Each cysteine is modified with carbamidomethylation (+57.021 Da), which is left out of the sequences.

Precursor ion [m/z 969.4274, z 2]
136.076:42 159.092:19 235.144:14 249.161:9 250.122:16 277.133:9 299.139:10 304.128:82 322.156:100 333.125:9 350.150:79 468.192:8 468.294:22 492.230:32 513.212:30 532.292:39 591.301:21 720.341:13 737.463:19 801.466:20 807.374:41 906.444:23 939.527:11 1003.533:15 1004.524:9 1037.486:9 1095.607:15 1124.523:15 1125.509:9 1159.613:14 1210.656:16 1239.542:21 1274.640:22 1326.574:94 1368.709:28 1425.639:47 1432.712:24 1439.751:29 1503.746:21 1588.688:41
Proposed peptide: WYYVSDSMVSEVSEEK, almost certain
PTMs: none
Formula: C86H124N18O31S
Calculated monoisotopic mass: 1936.8401 Da
Cleavages seen: 11 of 15
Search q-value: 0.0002
Neutral mass: 1936.840 Da
Order not fixed by the main ion series: W1-Y2, S13-K16
Identified fragments: Y immonium (136.08) | W immonium (159.09) | a(2) (322.16) | b(2) (350.15) | y(4) (492.23) | b(3) (513.21) | y(5) (591.30) | y(6) (720.34) | y(7) (807.37) | y(8) (906.44) | y(9) (1037.49) | y(10) (1124.52) | y(11) (1239.54) | y(12) (1326.57) | y(13) (1425.64) | y(14) (1588.69)

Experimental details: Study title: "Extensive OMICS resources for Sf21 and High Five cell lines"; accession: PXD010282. Species in the dataset: Spodoptera frugiperda and Trichoplusia ni. Recorded for this sample: strain: High Five; material: cells; extract: tryptic peptides, high pH reversed-phase prefractionated; method: MaxQuant Andromeda peak list, HCD FTMS. Enzyme: trypsin. The software merged each recognised isotope cluster into one peak at charge 1.